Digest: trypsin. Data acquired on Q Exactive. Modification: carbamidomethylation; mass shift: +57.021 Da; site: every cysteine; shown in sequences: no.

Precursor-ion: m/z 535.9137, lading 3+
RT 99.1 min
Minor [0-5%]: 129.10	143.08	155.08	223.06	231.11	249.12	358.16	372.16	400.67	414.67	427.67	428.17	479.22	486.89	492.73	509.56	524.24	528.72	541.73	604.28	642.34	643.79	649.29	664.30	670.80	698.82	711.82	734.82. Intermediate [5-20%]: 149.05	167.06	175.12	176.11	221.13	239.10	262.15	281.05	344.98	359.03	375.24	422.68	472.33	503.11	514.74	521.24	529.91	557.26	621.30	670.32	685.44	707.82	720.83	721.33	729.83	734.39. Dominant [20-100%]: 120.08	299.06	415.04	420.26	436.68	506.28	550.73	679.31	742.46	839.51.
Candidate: FTALQSGEIDMLSR with a calcium ion in place of two protons (+37.947 Da) (unlocalised)
Assignment confidence: high
Fragment matches:
175.12	y_1
262.15	y_2
375.24	y_3
506.28	y_4
621.30	y_5
734.39	y_6
643.79	y_11++
679.31	y_12++
729.83	y_13++
486.89	y_13+++
249.12	b_2
604.28	y_5-NH3
670.80	y_12-NH3++
720.83	y_13-H2O++
721.33	y_13-NH3++
231.11	b_2-H2O
221.13	a_2
529.91	precursor-H2O+++
120.08	immonium F